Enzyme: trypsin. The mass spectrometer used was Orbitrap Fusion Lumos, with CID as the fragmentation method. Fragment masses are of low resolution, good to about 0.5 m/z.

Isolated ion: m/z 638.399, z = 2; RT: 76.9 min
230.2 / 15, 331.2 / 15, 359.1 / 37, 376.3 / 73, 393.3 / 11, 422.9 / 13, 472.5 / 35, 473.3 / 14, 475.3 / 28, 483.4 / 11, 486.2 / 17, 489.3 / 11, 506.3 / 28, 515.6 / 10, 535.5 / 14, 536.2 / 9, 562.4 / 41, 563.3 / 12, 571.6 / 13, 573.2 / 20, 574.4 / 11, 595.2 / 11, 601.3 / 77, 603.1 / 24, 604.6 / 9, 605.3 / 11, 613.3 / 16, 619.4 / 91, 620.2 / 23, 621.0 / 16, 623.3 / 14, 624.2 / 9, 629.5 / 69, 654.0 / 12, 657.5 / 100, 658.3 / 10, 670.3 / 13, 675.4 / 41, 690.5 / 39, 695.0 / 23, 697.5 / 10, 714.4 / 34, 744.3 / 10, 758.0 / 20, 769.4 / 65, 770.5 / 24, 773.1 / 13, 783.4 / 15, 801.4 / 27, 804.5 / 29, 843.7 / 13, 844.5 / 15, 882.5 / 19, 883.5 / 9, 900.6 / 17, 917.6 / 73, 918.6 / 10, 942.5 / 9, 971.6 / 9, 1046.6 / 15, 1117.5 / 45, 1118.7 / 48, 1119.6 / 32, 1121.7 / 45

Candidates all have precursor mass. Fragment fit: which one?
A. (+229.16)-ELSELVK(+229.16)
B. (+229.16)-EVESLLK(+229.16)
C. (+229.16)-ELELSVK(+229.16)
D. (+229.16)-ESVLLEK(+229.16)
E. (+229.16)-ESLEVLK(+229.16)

Best fit: C

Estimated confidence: 0.99
Fragment matches:
- 601.3: b3
- 917.6: y6
- 376.3: y1
- 629.5: precursor-18^2
- 675.4: y4
- 562.4: y3
- 359.1: b1
- 472.5: b2
- 714.4: b4
- 804.5: y5
- 475.3: y2
- 801.4: b5
- 882.5: b6-18
- 900.6: b6
- 783.4: b5-18
- 331.2: a1
- 473.3: b2 13C
- 563.3: y3 13C
- 918.6: y6 13C
- 883.5: b6-18 13C